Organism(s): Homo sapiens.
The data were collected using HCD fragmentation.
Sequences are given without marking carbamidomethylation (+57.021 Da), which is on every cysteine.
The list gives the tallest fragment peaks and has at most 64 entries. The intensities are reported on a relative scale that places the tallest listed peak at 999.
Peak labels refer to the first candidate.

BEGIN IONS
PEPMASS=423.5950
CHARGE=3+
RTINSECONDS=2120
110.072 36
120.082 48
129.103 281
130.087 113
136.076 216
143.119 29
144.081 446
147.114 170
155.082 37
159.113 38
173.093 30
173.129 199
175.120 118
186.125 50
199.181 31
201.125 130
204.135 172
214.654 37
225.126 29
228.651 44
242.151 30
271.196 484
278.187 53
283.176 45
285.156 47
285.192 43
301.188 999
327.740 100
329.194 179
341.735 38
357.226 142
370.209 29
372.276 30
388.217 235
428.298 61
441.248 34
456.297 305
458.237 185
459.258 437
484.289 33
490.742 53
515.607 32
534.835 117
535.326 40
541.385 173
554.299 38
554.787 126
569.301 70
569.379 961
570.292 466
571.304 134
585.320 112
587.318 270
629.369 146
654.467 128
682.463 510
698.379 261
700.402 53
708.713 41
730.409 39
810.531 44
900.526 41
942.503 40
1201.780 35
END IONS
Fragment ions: 147.114 is y1 +K | 204.135 is y2 +G | 301.188 is y3 +P | 388.217 is y4 +S | 459.258 is y5 +A | 587.318 is y6 +Q | 700.402 is y7 +L | 534.835 is y10^2 +RVI | 201.125 is b2 +SL | 357.226 is b3 +R | 456.297 is b4 +V | 228.651 is b4^2 | 569.379 is b5 +I | 285.192 is b5^2 | 682.463 is b6 +L | 341.735 is b6^2 | 810.531 is b7 +Q | 129.103 is y1-H2O | 130.087 is y1-NH3 | 186.125 is y2-H2O | 283.176 is y3-H2O | 370.209 is y4-H2O | 441.248 is y5-H2O | 569.301 is y6-H2O | 570.292 is y6-NH3 | 285.156 is y6-H2O^2 | 173.129 is a2 | 428.298 is a4 | 541.385 is a5 | 654.467 is a6 | 155.082 is PG internal | 242.151 is LQ internal
Candidate: SLRVILQASPGK
Probability correct: 99%
Alternative assignments: -
PTMs: none
Chemical formula: C56H101N17O16
Backbone bonds with an ion: 10 of 11
From protein: Carbonic anhydrase 5B, mitochondrial (CA5B, Q9Y2D0)
Position in protein: 6-17
Organism: Homo sapiens
Observed mass: 1267.763 Da